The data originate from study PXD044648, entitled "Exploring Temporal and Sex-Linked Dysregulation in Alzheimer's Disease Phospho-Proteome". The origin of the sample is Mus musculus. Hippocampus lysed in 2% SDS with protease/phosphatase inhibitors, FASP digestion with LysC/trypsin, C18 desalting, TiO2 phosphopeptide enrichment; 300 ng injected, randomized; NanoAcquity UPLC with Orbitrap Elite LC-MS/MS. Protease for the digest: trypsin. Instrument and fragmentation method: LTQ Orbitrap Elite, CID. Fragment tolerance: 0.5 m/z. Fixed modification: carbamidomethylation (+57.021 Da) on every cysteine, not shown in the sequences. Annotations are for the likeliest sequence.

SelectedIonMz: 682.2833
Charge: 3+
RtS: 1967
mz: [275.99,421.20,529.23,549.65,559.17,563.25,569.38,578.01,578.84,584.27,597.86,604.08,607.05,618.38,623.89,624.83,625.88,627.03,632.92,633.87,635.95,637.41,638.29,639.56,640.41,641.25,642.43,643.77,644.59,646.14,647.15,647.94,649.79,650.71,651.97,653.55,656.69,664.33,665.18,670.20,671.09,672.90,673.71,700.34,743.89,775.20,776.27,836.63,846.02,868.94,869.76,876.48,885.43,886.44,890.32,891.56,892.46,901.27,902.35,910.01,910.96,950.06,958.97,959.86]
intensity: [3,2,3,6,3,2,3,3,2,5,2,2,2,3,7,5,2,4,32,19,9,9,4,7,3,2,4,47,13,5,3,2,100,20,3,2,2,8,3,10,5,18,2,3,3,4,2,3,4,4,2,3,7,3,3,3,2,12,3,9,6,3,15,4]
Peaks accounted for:
559.17,y5
635.95,b11++
637.41,y11++
649.79,parent-H3PO4+++
700.34,b12++
743.89,b13++
775.20,y7
776.27,y7 isotope
885.43,b16++
890.32,y8
901.27,b17-H3PO4++ or y16-H2O++
910.01,y17-H3PO4++
958.97,y17++
Assignment: KPESSKDS[Phospho]SEDESGPEEK
ID confidence: 35%
Other candidates: KPES[Phospho]SKDSSEDESGPEEK (25%); KPESS[Phospho]KDSSEDESGPEEK (20%); KPESSKDSS[Phospho]EDESGPEEK (10%)
Localization is not certain.
From protein: ADP-ribose glycohydrolase MACROD2 (Macrod2, Q3UYG8)
Position in protein: 276-293
Organism: Mus musculus
Measured neutral mass: 2043.828 Da